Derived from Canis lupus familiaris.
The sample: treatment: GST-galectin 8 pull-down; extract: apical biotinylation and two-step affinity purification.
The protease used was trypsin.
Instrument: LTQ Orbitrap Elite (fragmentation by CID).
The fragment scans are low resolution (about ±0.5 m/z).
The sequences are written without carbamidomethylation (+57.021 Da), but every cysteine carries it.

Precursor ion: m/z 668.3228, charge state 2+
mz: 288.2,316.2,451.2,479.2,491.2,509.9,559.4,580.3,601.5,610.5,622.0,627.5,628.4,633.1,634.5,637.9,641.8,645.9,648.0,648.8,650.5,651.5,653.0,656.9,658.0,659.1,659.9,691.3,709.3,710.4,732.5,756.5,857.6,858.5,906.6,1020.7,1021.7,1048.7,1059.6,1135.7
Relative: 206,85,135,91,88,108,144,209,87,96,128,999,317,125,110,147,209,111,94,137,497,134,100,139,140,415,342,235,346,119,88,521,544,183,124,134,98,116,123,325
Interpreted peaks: 627.5 -> y5, 756.5 -> y6, 857.6 -> y7, 1020.7 -> y8, 1135.7 -> y9, 633.1 -> y10^2, 316.2 -> b3, 479.2 -> b4, 580.3 -> b5, 709.3 -> b6, 1048.7 -> b9, 691.3 -> b6-H2O, 451.2 -> a4, 288.2 -> y2 or a3, 659.1 -> p-H2O^2, 628.4 -> y5 13C, 710.4 -> b6 13C, 858.5 -> y7 13C, 1021.7 -> y8 13C
Proposed sequence: AEDYTEPLELR
How sure: almost certain
Theoretical neutral mass: 1334.6354 Da; Mass error: -3.3 ppm; Explained intensity: 62%; Species: Canis lupus; Residues the ladder does not order: P7-E9, L10-R11